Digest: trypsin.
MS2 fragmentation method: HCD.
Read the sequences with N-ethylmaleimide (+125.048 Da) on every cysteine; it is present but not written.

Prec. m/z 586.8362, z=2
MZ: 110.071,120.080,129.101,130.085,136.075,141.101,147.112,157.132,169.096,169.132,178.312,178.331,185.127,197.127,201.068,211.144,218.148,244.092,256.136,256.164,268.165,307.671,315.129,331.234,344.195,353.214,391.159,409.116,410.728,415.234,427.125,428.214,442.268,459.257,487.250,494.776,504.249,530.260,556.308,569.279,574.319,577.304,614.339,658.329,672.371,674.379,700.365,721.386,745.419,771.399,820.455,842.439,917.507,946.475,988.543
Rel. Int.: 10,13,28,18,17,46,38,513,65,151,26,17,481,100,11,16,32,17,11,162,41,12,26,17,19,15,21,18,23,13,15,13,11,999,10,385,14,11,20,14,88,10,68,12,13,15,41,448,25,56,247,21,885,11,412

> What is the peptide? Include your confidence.
AIAPVFDQLAK (99%)

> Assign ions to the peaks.
147.112 -> y1, 218.148 -> y2, 331.234 -> y3, 574.319 -> y5, 721.386 -> y6, 820.455 -> y7, 410.728 -> y7^2, 917.507 -> y8, 459.257 -> y8^2, 988.543 -> y9, 494.776 -> y9^2, 185.127 -> b2, 256.164 -> b3, 353.214 -> b4, 842.439 -> b8, 129.101 -> y1-H2O, 130.085 -> y1-NH3, 442.268 -> y4-NH3, 556.308 -> y5-H2O, 157.132 -> a2, 141.101 -> int. AP-CO, 169.096 -> int. AP, 169.132 -> int. PV-CO, 197.127 -> int. PV, 244.092 -> int. DQ, 268.165 -> int. APV, 344.195 -> int. PVF, 391.159 -> int. FDQ, 415.234 -> int. APVF, 428.214 -> int. DQLA, 700.365 -> int. PVFDQL, 120.080 -> imm(F)

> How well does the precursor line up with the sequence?
A theoretical m/z of 586.8373 puts the error at -1.9 ppm.